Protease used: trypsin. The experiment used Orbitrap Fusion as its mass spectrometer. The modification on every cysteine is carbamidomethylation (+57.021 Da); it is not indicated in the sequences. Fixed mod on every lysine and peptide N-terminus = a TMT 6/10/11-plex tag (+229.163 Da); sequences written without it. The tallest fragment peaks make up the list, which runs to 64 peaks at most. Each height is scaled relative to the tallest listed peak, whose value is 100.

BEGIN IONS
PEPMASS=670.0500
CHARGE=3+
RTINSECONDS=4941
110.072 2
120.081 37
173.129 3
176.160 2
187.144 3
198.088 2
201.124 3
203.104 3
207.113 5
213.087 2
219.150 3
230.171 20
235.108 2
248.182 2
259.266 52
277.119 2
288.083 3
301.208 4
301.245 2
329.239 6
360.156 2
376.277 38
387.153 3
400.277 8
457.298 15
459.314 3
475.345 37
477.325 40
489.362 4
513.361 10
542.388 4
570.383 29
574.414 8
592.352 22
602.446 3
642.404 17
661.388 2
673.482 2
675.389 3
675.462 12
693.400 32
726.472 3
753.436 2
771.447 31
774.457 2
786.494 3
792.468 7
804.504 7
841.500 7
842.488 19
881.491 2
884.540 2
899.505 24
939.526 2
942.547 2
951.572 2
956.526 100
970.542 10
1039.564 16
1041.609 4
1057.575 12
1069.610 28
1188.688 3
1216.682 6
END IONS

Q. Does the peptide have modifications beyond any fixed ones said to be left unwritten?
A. No, there is none to report.

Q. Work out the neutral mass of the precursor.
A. It is 2007.128 Da, since (m/z − 1.00728) × 3 gives that value.

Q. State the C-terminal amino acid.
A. K = lysine.

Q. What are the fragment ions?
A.
y1+: 376.28
y2+: 475.35
y3+: 574.41
y4+: 675.46
y5+: 804.50
y6+: 951.57
b1+: 301.21
b2+: 400.28
b3+: 513.36
b4+: 642.40
b5+: 771.45
b6+: 842.49
b7+: 899.51
b8+: 970.54
b9+: 1057.58
y5-H2O+: 786.49
b5-H2O+: 753.44
b7-H2O+: 881.49
b9-H2O+: 1039.56
a8+: 942.55
internal EEAG: 387.15
F immonium: 120.08
intact tag: 230.17

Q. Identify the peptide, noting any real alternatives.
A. {"AVLEEAGASFETVVK": 0.99}

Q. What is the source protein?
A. 2-iminobutanoate/2-iminopropanoate deaminase (ridA, P37552), residues 59 to 73.

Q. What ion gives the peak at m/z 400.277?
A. The peak at m/z 400.277 is assigned to b2+, which represents the first 2 residues (AV), charge 1+.